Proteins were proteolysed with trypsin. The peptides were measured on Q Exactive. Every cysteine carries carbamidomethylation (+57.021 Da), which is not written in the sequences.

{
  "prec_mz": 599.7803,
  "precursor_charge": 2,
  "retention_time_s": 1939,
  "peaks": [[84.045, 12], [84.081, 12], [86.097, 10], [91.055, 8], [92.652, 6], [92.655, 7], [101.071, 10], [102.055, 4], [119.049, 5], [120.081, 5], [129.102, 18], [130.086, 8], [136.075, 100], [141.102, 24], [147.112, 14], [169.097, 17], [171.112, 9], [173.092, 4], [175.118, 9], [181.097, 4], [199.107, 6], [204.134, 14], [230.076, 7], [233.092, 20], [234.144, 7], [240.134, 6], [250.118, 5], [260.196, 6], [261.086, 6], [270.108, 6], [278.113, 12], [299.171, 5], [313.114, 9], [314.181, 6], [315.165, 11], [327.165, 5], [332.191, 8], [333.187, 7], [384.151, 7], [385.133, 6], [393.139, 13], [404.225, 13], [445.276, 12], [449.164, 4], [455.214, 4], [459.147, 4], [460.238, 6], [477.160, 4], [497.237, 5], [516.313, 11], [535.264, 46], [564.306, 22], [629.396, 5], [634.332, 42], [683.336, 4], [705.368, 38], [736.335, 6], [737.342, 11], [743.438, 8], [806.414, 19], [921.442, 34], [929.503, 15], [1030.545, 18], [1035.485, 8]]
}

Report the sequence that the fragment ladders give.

The precursor at m/z 599.7803 with charge 2+ has a neutral mass of 1197.546 Da.

For the y series, read from the C-terminus and start from water plus a proton (19.018):
y1 175.118: +156.100 = R
y3 333.187: +158.069 = a gap (could be A + S, or G + T, in either order)
y4 404.225: +71.038 = A
y5 535.264: +131.039 = M
y6 634.332: +99.068 = V
y7 705.368: +71.036 = A
y8 806.414: +101.046 = T
y9 921.442: +115.028 = D
y10 1035.485: +114.043 = N
Step from the last y ion to MH+: 163.07 = Y

b series, read from the N-terminus, starting from a proton (1.007):
b2 278.113: +277.106 = a gap (could be N + Y, in either order)
b3 393.139: +115.026 = D

Combined: YNDTAVMA[158.069 Da]R. These steps give only the mass of each gap.

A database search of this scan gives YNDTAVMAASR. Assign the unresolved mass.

158.069 = AS (calculated 158.069)
Its calculated mass is 1197.545 Da, and the precursor gives 1197.546.

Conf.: 0.99
Peak assignments: [(136.075, "immonium Y"), (171.112, "int(AV)"), (173.092, "int(TA)"), (175.118, "y1"), (230.076, "int(ND)"), (250.118, "a2"), (261.086, "b2-NH3"), (278.113, "b2"), (333.187, "y3"), (393.139, "b3"), (404.225, "y4"), (477.160, "b4-NH3"), (535.264, "y5"), (634.332, "y6"), (705.368, "y7"), (806.414, "y8"), (921.442, "y9"), (1035.485, "y10")]
Probable co-eluting peptide: APTGENLALQGK, 2+, precursor 599.82. Ions: y1 147.112, b2 169.097, y2 204.134, b4 327.165, y3 332.191, y4 445.276, y5 516.313, y6 629.396, b7 683.336, y7 743.438, y9 929.503, y10 1030.545